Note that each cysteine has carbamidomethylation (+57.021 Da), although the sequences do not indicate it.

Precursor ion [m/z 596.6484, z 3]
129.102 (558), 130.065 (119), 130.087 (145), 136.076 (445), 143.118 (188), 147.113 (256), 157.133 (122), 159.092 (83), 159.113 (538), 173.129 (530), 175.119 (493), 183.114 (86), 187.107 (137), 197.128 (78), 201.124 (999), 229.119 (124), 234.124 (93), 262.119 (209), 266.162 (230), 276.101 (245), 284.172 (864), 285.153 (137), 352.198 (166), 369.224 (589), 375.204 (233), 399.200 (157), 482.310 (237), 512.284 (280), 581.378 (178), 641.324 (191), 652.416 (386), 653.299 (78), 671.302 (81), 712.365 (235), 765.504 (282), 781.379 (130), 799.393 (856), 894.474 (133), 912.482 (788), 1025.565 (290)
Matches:
- LSMGLNFLLSAELDHK - 99%
Theoretical neutral mass: 1786.9288 Da | Cleavages seen: 10 of 15 | Precursor neutral mass: 1786.923 Da | Stretches of unproven order: L1-S2, M3-F7
Peak labels: 201.124 -> b2, 284.172 -> y2, 799.393 -> y7, 912.482 -> y8, 129.102 -> y1-H2O, 173.129 -> a2, 1025.565 -> y9, 512.284 -> y4, 147.113 -> y1, 276.101 -> int(SMG), 712.365 -> y6, 375.204 -> int(LNF), 266.162 -> y2-H2O, 262.119 -> int(NF), 641.324 -> y5, 399.200 -> y3, 130.087 -> y1-NH3, 894.474 -> y8-H2O, 781.379 -> y7-H2O, 229.119 -> int(LD), 234.124 -> int(NF-CO), 183.114 -> b2-H2O

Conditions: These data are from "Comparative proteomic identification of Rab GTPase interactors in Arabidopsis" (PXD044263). The sample derives from Arabidopsis thaliana. Experimental condition: strain: Col-0; material: roots; treatment: naphthyl acetic acid; dose: 5 µM; time: 3 days after treatment (17 days growth); medium: 0.3x Murashige and Skoog, 1% sucrose, liquid; extract: anti-GFP co-immunoprecipitation of crosslinked microsomes. The digest was prepared with trypsin. Analysis was carried out on Q Exactive.